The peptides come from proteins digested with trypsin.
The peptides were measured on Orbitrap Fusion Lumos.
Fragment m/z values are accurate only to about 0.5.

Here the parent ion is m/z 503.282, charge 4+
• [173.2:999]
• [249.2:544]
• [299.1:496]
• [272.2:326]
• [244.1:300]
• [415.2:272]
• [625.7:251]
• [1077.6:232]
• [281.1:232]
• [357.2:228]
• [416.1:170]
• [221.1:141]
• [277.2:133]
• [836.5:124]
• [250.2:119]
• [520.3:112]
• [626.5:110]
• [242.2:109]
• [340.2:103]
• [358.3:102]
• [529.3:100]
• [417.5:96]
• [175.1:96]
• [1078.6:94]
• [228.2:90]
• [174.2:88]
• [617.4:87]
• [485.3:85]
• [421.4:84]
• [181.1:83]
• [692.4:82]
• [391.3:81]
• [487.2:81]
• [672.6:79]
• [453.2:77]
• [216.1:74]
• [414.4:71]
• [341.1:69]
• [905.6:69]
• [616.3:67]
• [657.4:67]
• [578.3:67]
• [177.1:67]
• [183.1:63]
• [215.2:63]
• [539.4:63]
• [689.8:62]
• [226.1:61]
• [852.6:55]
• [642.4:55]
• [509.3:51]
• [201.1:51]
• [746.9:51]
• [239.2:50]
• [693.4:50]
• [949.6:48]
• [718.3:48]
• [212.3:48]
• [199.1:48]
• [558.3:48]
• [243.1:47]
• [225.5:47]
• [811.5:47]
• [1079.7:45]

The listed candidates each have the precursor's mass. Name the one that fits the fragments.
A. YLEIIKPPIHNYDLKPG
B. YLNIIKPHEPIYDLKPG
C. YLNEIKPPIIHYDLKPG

Option: C; peptide: YLNEIKPPIIHYDLKPG.

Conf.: 0.99
Peak labels:
y2 +PG 173.2
y4 +LK 414.4
y5 +D 529.3
y6 +Y 692.4
y7++ +H 415.2
y11++ 625.7
y11+++ 417.5
b2 +YL 277.2
b3 +N 391.3
b4 +E 520.3
y7-H2O 811.5
a2 249.2